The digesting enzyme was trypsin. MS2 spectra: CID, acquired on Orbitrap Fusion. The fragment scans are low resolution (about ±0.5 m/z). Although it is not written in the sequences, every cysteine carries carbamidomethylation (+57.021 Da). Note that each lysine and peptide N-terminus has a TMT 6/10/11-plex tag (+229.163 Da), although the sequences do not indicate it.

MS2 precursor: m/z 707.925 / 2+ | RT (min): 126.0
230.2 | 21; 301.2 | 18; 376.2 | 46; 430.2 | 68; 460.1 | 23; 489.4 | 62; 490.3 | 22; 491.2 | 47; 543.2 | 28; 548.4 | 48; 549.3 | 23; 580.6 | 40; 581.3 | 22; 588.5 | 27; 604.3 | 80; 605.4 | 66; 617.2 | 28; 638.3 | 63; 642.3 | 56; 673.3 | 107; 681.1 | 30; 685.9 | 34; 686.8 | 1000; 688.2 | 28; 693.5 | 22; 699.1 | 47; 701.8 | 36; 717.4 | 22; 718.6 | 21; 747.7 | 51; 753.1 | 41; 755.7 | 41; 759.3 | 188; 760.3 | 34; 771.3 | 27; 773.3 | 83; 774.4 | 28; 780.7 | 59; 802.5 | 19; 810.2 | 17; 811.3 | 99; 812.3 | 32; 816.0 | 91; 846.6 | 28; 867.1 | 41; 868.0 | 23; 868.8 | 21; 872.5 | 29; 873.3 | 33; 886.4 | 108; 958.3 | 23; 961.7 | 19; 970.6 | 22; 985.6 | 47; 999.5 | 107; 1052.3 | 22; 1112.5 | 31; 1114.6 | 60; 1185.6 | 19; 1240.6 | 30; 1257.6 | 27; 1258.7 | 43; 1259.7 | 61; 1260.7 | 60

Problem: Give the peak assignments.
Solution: 642.3 y5; 771.3 y6; 872.5 y7; 985.6 y8; 1114.6 y9; 301.2 b1; 430.2 b2; 543.2 b3; 773.3 b5; 886.4 b6; 999.5 b7; 1112.5 b8; 1240.6 b9; 774.4 b5+i

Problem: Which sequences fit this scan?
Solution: AEITELILQR
Match probability: 99%